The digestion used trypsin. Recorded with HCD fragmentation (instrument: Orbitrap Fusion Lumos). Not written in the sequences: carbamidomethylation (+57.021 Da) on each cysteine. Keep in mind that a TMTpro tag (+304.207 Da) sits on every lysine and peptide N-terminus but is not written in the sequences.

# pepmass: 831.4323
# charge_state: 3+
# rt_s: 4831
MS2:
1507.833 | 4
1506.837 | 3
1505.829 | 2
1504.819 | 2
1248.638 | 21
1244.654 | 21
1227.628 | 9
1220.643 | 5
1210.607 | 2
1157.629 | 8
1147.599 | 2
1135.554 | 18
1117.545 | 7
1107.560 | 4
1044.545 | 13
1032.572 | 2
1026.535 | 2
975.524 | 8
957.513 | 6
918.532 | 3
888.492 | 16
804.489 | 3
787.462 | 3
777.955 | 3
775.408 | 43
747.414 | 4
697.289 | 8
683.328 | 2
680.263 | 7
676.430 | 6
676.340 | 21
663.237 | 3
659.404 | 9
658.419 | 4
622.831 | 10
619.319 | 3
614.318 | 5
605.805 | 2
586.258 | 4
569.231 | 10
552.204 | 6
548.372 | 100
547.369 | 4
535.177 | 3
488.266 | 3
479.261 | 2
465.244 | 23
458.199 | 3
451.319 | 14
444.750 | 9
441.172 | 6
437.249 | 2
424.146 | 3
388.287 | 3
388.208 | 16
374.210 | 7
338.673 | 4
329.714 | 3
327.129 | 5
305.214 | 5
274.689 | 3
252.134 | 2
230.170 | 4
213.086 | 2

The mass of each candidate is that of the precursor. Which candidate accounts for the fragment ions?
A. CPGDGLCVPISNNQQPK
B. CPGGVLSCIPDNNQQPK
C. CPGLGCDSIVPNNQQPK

B, namely CPGGVLSCIPDNNQQPK.

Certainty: near certain
Interpreted peaks:
* 213.086 = int PD
* 274.689 = y2²⁺
* 305.214 = intact tag
* 327.129 = int PDN
* 437.249 = a1
* 441.172 = int PDNN
* 451.319 = y1
* 465.244 = b1
* 548.372 = y2
* 569.231 = int PDNNQ
* 614.318 = y8-NH3²⁺
* 619.319 = b3
* 622.831 = y8²⁺
* 658.419 = y3-H2O
* 659.404 = y3-NH3
* 676.340 = b4
* 676.430 = y3
* 697.289 = int PDNNQQ
* 747.414 = a5
* 775.408 = b5
* 787.462 = y4-NH3
* 804.489 = y4
* 888.492 = b6
* 918.532 = y5
* 957.513 = b7-H2O
* 975.524 = b7
* 1032.572 = y6
* 1107.560 = a8
* 1117.545 = b8-H2O
* 1135.554 = b8
* 1147.599 = y7
* 1220.643 = a9
* 1227.628 = y8-NH3
* 1244.654 = y8
* 1248.638 = b9